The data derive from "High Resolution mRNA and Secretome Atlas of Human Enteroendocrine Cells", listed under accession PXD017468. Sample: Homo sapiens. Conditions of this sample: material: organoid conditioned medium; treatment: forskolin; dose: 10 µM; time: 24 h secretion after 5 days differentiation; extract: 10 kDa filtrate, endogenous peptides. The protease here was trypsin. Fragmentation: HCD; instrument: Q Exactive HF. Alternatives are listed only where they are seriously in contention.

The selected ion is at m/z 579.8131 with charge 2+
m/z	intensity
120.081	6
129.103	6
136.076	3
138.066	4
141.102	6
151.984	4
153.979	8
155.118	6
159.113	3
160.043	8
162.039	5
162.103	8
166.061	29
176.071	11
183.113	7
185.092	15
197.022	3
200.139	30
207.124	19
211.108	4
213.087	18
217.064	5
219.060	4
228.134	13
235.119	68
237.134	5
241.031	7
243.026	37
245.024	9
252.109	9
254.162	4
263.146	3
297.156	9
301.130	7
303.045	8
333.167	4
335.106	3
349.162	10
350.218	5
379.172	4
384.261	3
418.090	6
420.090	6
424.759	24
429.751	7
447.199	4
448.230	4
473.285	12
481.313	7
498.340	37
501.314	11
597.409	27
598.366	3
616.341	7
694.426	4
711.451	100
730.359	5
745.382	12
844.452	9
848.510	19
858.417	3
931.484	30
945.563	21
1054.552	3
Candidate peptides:
- NLSVEDAARLA	near certain
Mods: none
Chemical formula: C48H83N15O18
Share of listed intensity explained: 16%
Backbone bonds with an ion: 5 of 10
Termini: one end was not made by the enzyme
Residues the ladder does not order: N1-L2, A7-A11
Ion assignments: 501.314 -> y5; 616.341 -> y6 +D; 745.382 -> y7 +E; 844.452 -> y8 +V; 931.484 -> y9 +S; 228.134 -> b2 +NL; 211.108 -> b2-NH3; 297.156 -> b3-H2O; 200.139 -> a2